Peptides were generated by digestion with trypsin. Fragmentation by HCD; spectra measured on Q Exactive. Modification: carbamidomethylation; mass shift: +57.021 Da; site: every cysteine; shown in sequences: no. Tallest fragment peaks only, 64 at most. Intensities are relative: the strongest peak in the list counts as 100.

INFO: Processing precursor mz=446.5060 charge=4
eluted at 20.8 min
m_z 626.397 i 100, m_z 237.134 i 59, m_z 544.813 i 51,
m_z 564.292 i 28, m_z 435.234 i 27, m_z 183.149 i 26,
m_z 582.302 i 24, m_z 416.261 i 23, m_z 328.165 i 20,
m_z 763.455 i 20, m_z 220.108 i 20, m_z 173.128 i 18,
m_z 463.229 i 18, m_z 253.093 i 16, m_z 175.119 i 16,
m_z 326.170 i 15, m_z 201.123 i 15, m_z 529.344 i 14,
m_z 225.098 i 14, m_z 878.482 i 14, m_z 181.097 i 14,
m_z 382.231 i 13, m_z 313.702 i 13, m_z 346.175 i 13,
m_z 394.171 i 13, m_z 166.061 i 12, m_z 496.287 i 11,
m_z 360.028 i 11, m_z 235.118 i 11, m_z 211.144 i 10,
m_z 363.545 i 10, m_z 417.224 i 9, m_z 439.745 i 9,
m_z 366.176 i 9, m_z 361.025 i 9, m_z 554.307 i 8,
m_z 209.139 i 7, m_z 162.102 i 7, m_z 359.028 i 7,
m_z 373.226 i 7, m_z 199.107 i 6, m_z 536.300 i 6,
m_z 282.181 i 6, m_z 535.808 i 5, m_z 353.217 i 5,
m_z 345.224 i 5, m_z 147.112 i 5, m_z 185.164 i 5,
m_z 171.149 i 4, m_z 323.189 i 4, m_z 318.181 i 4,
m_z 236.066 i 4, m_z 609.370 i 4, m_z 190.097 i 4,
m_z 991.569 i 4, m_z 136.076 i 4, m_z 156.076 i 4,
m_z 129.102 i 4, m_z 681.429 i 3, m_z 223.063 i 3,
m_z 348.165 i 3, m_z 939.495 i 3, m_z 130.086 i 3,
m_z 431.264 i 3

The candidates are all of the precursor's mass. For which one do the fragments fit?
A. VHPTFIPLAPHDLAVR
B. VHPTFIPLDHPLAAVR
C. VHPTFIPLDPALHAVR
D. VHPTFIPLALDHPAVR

B - VHPTFIPLDHPLAAVR. b and y ions matched: 11 for A, 17 for B, 13 for C and 11 for D.

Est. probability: 99%
Peaks accounted for:
175.119	y1+
181.097	int(PT-H2O)
183.149	int(IP-CO)
199.107	int(PT)
209.139	a2+
211.144	int(IP)
225.098	int(DH-CO)
235.118	int(HP)
237.134	b2+
253.093	int(DH)
282.181	int(PLA)
313.702	y6++
326.170	int(PLD)
328.165	int(PTF-H2O)
345.224	y3+
346.175	int(PTF)
353.217	int(PLAA)
363.545	y10+++
366.176	int(LDH)
382.231	y7++
416.261	y4+
417.224	b4-H2O+
435.234	b4+
439.745	y8++
463.229	int(PLDH)
496.287	y9++
529.344	y5+
535.808	y10-H2O++
536.300	y10-NH3++
544.813	y10++
554.307	a5+
564.292	b5-H2O+
582.302	b5+
609.370	y6-NH3+
626.397	y6+
763.455	y7+
878.482	y8+
991.569	y9+